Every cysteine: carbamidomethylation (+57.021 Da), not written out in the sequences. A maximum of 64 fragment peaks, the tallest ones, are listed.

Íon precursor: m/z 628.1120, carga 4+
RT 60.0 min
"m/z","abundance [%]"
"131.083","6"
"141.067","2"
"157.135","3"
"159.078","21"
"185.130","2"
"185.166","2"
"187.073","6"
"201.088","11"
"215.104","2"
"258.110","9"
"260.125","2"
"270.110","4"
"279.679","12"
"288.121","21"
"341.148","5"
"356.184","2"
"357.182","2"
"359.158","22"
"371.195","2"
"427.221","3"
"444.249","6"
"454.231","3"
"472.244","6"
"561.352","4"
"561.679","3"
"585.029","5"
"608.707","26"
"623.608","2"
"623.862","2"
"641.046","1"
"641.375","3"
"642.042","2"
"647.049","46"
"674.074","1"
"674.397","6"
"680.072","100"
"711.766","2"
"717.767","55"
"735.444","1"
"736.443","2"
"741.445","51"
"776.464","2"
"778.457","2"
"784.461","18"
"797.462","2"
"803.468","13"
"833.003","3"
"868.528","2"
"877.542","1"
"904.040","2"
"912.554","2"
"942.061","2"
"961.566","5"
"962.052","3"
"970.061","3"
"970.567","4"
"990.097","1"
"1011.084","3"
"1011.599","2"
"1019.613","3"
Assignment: TGEAIVDAALSALRQLVKDRLGGR
Confidence: 0.90
Modifications: none | Molecular formula: C107H189N35O34 | Calculated monoisotopic mass: 2508.4136 Da | Precursor mass error: +2.1 ppm | Matched intensity: 82% | Source protein: Protein disulfide-isomerase A6 (PDIA6, Q15084) | Location: 119-142 | Precursor neutral mass: 2508.419 Da
Identified fragments: [(279.679, "y5^2"), (561.352, "y15^3"), (585.029, "y16^3"), (912.554, "y17^2"), (608.707, "y17^3"), (970.061, "y18^2"), (647.049, "y18^3"), (1019.613, "y19^2"), (680.072, "y19^3"), (717.767, "y20^3"), (784.461, "y22^3"), (803.468, "y23^3"), (159.078, "b2"), (288.121, "b3"), (359.158, "b4"), (472.244, "b5"), (776.464, "y14-NH3^2"), (833.003, "y15-NH3^2"), (868.528, "y16-NH3^2"), (904.040, "y17-NH3^2"), (1011.084, "y19-NH3^2"), (141.067, "b2-H2O"), (270.110, "b3-H2O"), (341.148, "b4-H2O"), (454.231, "b5-H2O"), (131.083, "a2"), (260.125, "a3"), (444.249, "a5"), (623.608, "p-H2O^4"), (623.862, "p-NH3^4"), (157.135, "internal-AI-CO"), (185.130, "internal-AI"), (187.073, "internal-GE"), (201.088, "internal-EA"), (215.104, "internal-VD"), (258.110, "internal-GEA"), (357.182, "internal-VDAA"), (371.195, "internal-GEAI"), (970.567, "y18^2+i")]

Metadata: Sample organism: Homo sapiens. Protease used: trypsin. The fragments were produced by HCD.